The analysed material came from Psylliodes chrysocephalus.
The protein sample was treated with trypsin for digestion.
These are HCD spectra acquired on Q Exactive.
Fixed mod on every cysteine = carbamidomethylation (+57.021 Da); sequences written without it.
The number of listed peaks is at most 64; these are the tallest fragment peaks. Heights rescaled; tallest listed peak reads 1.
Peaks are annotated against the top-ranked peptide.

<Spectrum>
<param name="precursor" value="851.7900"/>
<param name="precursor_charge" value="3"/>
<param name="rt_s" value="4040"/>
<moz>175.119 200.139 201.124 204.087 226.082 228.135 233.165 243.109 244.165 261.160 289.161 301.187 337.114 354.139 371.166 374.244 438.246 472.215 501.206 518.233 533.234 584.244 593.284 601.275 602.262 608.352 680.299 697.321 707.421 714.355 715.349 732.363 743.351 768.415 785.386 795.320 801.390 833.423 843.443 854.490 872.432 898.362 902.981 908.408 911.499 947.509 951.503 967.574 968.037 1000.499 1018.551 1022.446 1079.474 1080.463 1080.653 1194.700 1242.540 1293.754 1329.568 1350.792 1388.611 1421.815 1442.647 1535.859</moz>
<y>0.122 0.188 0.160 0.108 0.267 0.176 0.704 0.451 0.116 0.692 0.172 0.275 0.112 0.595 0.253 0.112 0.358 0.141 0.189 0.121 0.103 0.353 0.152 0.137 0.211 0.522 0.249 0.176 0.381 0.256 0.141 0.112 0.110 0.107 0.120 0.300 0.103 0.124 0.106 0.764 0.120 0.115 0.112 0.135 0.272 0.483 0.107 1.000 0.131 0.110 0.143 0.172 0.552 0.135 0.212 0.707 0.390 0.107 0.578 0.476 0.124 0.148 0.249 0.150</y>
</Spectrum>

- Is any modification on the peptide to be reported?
  None to report.

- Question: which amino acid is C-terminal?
  Residue: lysine (K).

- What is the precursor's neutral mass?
  M = (m/z − 1.00728) × 3 = 2552.348 Da.

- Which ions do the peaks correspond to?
  244.165 = y2 +PK, 301.187 = y3 +G, 438.246 = y4 +H, 608.352 = y6 +GI, 707.421 = y7 +V, 854.490 = y8 +F, 967.574 = y9 +L, 1080.653 = y10 +I, 1194.700 = y11 +N, 1293.754 = y12 +V, 1350.792 = y13 +G, 1421.815 = y14 +A, 1535.859 = y15 +N, 911.499 = y18(2+) +SAQ, 968.037 = y19(2+) +I, 1018.551 = y20(2+) +T, 243.109 = b2 +QN, 371.166 = b3 +Q, 518.233 = b4 +F, 732.363 = b6 +TI, 902.981 = y18-NH3(2+), 226.082 = b2-NH3, 354.139 = b3-NH3, 501.206 = b4-NH3, 601.275 = b5-H2O, 602.262 = b5-NH3, 714.355 = b6-H2O, 715.349 = b6-NH3, 801.390 = b7-H2O, 872.432 = b8-H2O, 1000.499 = b9-H2O, 200.139 = int. NI-CO, 201.124 = int. IS, 228.135 = int. NI, 233.165 = int. LF-CO, 261.160 = int. LF, 374.244 = int. ILF

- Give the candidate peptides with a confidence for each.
  QNQFTISAQNAGVNILFVGIHGPK (very high, 99%)

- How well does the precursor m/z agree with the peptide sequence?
  m/z calculated: 851.7906. Resulting error: -0.7 ppm.

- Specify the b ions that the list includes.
  b2, b3, b4 and b6.

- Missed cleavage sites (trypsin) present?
  No missed sites.